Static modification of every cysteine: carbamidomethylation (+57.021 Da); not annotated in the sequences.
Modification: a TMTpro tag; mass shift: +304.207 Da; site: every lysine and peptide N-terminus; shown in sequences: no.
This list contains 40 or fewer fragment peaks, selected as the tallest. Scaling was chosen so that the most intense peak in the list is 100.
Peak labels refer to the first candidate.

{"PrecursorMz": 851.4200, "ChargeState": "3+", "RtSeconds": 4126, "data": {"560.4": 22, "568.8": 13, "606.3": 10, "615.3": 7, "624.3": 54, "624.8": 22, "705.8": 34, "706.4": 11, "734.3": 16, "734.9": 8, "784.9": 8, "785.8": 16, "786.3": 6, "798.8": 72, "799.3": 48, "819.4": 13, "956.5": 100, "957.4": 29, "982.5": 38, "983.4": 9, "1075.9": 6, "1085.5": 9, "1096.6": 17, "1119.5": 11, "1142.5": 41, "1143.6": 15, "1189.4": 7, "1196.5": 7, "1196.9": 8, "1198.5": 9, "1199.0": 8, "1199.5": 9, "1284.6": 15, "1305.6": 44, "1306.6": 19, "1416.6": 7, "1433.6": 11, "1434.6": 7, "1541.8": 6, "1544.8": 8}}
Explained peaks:
* 956.5 = y9
* 798.8 = b10 2+
* 624.3 = b7 2+
* 1305.6 = y12
* 1142.5 = y11
* 982.5 = b5
* 705.8 = b8 2+
* 957.4 = y9 13C
* 560.4 = b6 2+
* 1306.6 = y12 13C
* 785.8 = y14 2+
* 734.3 = b9 2+
* 1143.6 = y11 13C
* 819.4 = b4
* 1119.5 = b6
* 1433.6 = y13
* 983.4 = b5 13C
* 1085.5 = y10
* 1416.6 = y13-NH3
* 1189.4 = b18 2+
* 1434.6 = y13 13C
* 1075.9 = b16 2+
Candidates, best first: {"LSQWYHQYGEPGAEQAVER": "99%"}
Calculated monoisotopic mass: 2551.2416 Da
Mass error: -1.4 ppm
Matched intensity: 72%
Bond coverage: 9 of 18
From protein: ABC transporter sugar-binding protein (KY5_2552, A0A291Q707)
Residues: 39-57
Taxon: Streptomyces formicae
Precursor neutral mass: 2551.238 Da
Order not shown by the fragments: L1-W4, P11-A16, V17-E18

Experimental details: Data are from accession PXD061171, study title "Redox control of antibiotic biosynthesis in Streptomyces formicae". Sample origin: Streptomyces formicae. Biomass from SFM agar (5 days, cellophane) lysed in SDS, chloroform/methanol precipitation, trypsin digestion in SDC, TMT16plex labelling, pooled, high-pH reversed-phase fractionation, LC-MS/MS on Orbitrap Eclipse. The sample: material: whole-cell biomass; medium: SFM agar; time: 5 days growth. Digestion of the proteins employed trypsin. Acquisition: CID on Orbitrap Eclipse. The fragment scans are low resolution (about ±0.5 m/z).